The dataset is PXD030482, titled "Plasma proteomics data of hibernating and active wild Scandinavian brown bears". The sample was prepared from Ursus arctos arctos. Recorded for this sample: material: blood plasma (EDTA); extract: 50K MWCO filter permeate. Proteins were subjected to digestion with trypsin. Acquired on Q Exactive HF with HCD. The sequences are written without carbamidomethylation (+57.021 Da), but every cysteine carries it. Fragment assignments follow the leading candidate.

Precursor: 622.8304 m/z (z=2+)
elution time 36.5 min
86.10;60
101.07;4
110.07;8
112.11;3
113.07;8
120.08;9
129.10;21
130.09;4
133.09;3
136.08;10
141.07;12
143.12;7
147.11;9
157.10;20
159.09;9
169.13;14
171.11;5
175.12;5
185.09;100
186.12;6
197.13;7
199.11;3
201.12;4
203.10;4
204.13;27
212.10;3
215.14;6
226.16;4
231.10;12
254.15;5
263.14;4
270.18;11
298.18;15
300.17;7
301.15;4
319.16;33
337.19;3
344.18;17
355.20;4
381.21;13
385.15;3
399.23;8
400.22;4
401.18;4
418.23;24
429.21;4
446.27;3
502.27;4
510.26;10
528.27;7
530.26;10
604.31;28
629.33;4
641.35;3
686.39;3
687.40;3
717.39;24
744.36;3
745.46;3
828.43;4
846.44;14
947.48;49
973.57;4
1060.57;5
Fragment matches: 185.09 = b2, 86.10 = immonium L/I, 947.48 = y8, 319.16 = y3, 604.31 = y5, 204.13 = y2, 418.23 = y4, 717.39 = y6, 129.10 = y1-18, 157.10 = a2, 344.18 = ITE internal, 298.18 = b3, 846.44 = y7, 381.21 = b4-18, 231.10 = TE internal, 270.18 = a3, 510.26 = b5-18, 530.26 = TELW internal, 159.09 = immonium W, 147.11 = y1, 399.23 = b4, 143.12 = GI-28 internal, 300.17 = LW internal, 197.13 = IT-18 internal, 528.27 = b5, 186.12 = y2-18, 215.14 = IT internal, 171.11 = GI internal, 1060.57 = y9, 828.43 = y7-18, 401.18 = WVD internal, 130.09 = y1-17, 203.10 = TE-28 internal, 301.15 = y3-18, 400.22 = y4-18, 429.21 = ELW internal, 641.35 = b6
Best candidate: (+26.02)-TGITELWVDGK
P(correct): 85%
PTMs: an acetaldehyde adduct on the N-terminus
Error: +1.1 ppm
Explained intensity: 81%
Observed mass: 1243.646 Da
Order not fixed by the main ion series: T1-G2